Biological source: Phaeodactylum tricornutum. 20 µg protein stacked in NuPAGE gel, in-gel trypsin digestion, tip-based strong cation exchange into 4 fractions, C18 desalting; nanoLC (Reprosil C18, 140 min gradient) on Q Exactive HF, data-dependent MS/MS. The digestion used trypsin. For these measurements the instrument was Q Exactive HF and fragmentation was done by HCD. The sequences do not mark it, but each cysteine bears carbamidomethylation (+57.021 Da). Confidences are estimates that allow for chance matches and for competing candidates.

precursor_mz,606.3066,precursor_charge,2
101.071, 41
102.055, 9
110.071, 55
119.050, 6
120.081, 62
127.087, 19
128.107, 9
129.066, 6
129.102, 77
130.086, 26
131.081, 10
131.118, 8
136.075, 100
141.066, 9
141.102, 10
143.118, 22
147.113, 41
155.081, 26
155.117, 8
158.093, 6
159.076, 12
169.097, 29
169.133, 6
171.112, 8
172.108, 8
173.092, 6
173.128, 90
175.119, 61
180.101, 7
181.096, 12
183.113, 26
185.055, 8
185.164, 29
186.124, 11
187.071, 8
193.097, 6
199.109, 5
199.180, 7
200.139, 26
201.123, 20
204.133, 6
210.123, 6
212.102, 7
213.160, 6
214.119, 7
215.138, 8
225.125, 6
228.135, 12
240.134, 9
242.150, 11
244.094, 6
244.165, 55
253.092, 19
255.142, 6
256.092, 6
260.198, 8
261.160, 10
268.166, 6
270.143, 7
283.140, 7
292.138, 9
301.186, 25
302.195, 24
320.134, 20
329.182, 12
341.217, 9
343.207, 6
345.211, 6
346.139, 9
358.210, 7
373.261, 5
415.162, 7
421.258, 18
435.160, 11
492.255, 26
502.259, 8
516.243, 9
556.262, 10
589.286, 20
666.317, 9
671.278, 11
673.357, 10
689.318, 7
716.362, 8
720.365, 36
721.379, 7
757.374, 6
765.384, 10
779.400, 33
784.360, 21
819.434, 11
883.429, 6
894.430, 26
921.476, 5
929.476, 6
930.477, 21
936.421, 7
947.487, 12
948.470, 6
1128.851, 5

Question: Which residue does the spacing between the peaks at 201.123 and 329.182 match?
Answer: Delta = 128.059; match: glutamine (Q) (residue mass 128.059).

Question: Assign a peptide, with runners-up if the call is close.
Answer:
1. TVQVLDAM[Oxidation]YR [very strong, 99%]

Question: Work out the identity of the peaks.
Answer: 175.119 = y(1), 556.262 = y(4), 671.278 = y(5), 784.360 = y(6), 883.429 = y(7), 201.123 = b(2), 329.182 = b(3), 158.093 = y(1)-NH3, 492.255 = y(4)-CH4SO, 720.365 = y(6)-CH4SO, 819.434 = y(7)-CH4SO, 947.487 = y(8)-CH4SO, 183.113 = b(2)-H2O, 173.128 = a(2), 301.186 = a(3), 341.217 = int. QVL, 101.071 = imm. Q, 136.075 = imm. Y

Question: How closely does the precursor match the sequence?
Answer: The deviation from the calculated m/z of 606.3081 is -2.4 ppm.

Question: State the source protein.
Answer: Gfo/Idh/MocA-like oxidoreductase C-terminal domain-containing protein (PTTT1_LOCUS42961, A0A8J9X5U2), residues 182 to 191.

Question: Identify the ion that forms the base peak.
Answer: m/z 136.075 is imm. Y: the immonium ion of tyrosine.